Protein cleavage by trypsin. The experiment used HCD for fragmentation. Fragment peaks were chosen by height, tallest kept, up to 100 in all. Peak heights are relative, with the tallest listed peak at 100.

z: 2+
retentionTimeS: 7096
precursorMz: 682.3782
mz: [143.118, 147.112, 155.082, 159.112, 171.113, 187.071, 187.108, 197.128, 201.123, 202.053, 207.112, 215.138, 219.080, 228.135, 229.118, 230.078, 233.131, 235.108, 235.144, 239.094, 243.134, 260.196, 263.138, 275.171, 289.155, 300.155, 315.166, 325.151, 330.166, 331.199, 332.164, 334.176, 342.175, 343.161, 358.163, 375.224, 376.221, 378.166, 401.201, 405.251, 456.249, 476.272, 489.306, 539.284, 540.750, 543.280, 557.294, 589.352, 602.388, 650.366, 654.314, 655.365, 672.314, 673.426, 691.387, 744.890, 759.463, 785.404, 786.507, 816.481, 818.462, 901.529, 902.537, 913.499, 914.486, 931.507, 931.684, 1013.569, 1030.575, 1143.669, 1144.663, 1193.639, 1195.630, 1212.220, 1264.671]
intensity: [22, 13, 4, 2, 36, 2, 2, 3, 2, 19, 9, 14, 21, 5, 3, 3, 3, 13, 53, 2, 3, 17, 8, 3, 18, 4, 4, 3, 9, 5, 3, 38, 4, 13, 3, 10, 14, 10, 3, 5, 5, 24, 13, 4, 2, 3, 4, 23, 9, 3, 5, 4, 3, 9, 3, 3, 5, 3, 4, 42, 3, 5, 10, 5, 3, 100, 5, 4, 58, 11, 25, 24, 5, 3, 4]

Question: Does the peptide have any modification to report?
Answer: No, there is none to report.

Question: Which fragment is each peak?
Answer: 143.118 a2, 147.112 y1, 171.113 b2, 197.128 internal LT-H2O, 201.123 internal DL-CO, 207.112 internal AY-CO, 215.138 internal LT, 228.135 internal GGI, 229.118 internal DL, 230.078 internal DGG, 235.108 internal AY, 235.144 internal YV-CO, 260.196 y2, 263.138 internal YV, 330.166 internal LTD, 334.176 b3, 343.161 internal DGGI, 375.224 y3, 378.166 internal YVD, 476.272 y4, 589.352 y5, 759.463 y7, 816.481 y8, 913.499 y9-H2O, 914.486 y9-NH3, 931.507 y9, 1030.575 y10, 1193.639 y11, 1264.671 y12

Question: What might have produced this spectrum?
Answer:
1. VAYVDGGILTDLK - almost certain

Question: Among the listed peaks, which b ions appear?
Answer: b2 and b3.

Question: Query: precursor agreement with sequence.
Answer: Calculation gives m/z 682.3770, hence an error of +1.7 ppm.